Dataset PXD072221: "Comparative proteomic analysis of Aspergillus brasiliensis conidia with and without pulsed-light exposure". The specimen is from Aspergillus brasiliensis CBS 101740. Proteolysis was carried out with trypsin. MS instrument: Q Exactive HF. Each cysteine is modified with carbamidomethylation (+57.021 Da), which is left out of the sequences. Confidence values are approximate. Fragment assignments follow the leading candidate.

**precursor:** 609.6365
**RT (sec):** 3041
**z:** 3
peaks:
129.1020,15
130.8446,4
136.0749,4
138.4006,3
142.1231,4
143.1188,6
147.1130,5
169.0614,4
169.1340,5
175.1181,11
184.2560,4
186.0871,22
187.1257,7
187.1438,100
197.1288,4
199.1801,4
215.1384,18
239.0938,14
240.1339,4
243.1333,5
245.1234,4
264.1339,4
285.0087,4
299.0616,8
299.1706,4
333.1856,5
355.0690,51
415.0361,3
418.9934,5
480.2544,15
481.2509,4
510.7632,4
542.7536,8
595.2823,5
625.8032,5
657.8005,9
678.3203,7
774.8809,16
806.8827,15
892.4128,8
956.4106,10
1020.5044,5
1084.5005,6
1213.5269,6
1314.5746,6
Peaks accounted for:
175.1181: y1+
333.1856: y3+
480.2544: y4+
595.2823: y5+
956.4106: y8+
1084.5005: y9+
542.7536: y9++
657.8005: y11++
806.8827: y14++
215.1384: b2+
245.1234: y2-NH3+
678.3203: y6-CH4SO+
892.4128: y8-CH4SO+
1020.5044: y9-CH4SO+
625.8032: y11-CH4SO++
774.8809: y14-CH4SO++
197.1288: b2-H2O+
187.1438: a2+
186.0871: int(GQ)
299.1706: int(IGQ)
Likeliest peptide: TIGQITEKDVM[+15.9949]DFASR
Confidence: 99%
Next best: none found
PTMs: oxidation on M11 | Chemical formula: C77H127N21O28S | Precursor mass error: -0.2 ppm | Bond coverage: 8 of 15 | Species: Aspergillus brasiliensis | Measured neutral mass: 1825.888 Da | Residues the ladder does not order: T1-I2, G3-I5, T6-E7, D9-M11, A14-S15